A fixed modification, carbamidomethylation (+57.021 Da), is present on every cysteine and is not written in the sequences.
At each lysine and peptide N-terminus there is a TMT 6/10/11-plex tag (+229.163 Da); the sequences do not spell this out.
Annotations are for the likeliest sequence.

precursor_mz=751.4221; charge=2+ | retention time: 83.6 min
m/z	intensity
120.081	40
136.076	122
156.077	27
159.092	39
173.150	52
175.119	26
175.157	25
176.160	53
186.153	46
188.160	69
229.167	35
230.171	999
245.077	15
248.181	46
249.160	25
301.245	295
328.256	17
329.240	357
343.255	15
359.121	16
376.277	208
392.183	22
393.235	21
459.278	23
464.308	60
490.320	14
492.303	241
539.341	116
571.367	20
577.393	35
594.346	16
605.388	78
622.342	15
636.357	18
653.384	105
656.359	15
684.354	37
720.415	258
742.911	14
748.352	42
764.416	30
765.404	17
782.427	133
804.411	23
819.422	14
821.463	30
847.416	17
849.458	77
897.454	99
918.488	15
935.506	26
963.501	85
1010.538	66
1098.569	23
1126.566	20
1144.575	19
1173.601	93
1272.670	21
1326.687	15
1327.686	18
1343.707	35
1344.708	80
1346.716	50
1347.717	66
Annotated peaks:
376.277,y1 +K
539.341,y2 +Y
653.384,y3 +N
782.427,y4 +E
897.454,y5 +D
1010.538,y6 +L
1173.601,y7 +Y
329.240,b1 +V
492.303,b2 +Y
605.388,b3 +L
720.415,b4 +D
849.458,b5 +E
963.501,b6 +N
1126.566,b7 +Y
636.357,y3-NH3
764.416,y4-H2O
765.404,y4-NH3
301.245,a1
464.308,a2
577.393,a3
821.463,a5
935.506,a6
1098.569,a7
742.911,prec-NH3++
245.077,internal-DE
359.121,internal-DEN
392.183,internal-YLD
136.076,imm(Y)
230.171,intact tag
Candidate sequences:
1) VYLDENYK (confidence 99%)
Modified residues: only the fixed ones | Precursor error: +4.4 ppm | Explained intensity: 77% | Bond coverage: 7 of 7

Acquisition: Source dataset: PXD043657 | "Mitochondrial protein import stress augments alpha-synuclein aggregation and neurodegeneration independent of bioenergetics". The sample under study is from Mus musculus. The sample: material: spinal cord, Triton X-100 insoluble fraction; extract: 0.5% Triton X-100 insoluble fraction. Proteolytic enzyme: trypsin. Measurements were performed with Orbitrap Fusion Lumos as the instrument.